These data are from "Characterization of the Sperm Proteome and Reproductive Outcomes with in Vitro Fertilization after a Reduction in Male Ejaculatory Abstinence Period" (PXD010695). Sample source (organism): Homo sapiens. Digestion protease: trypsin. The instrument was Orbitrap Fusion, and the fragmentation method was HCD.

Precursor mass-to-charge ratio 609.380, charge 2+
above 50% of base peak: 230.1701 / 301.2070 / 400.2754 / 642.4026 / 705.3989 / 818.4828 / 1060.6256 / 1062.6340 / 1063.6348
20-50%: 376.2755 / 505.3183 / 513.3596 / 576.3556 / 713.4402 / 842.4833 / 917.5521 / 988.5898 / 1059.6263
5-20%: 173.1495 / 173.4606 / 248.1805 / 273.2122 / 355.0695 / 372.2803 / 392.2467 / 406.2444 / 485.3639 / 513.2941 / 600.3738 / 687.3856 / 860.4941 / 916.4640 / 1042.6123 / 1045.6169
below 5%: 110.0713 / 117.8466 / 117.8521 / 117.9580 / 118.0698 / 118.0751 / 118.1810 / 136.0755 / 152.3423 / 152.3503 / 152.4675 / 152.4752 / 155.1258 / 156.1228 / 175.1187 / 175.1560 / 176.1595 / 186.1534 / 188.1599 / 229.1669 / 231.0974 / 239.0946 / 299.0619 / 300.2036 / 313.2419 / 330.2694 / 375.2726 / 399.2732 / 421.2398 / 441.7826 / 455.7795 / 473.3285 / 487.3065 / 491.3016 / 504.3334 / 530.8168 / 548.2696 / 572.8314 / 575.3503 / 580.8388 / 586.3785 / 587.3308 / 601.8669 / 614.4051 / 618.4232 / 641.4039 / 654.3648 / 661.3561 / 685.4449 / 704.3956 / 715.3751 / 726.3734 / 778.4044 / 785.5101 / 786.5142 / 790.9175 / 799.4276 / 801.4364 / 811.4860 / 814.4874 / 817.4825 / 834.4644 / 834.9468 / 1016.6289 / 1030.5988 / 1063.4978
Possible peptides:
  (tmt)-AVIEAEK(tmt) (0.99)
Mods: a TMT 6/10/11-plex tag on the N-terminus and a TMT 6/10/11-plex tag on K7 | Formula: C49[13C]8H98N10[15N]2O16 | Calculated mass: 1216.7433 Da | Share of listed intensity explained: 55% | Backbone bonds with an ion: 6 of 6 | Stretches of unproven order: none
What each peak is: 230.1701 whole tag; 273.2122 a1; 301.2070 b1; 372.2803 a2; 376.2755 y1; 400.2754 b2; 485.3639 a3; 487.3065 y2-H2O; 505.3183 y2; 513.3596 b3; 576.3556 y3; 600.3738 precursor-H2O(2+); 614.4051 a4; 642.4026 b4; 685.4449 a5; 687.3856 y4-H2O; 705.3989 y4; 713.4402 b5; 814.4874 a6; 818.4828 y5; 842.4833 b6; 917.5521 y6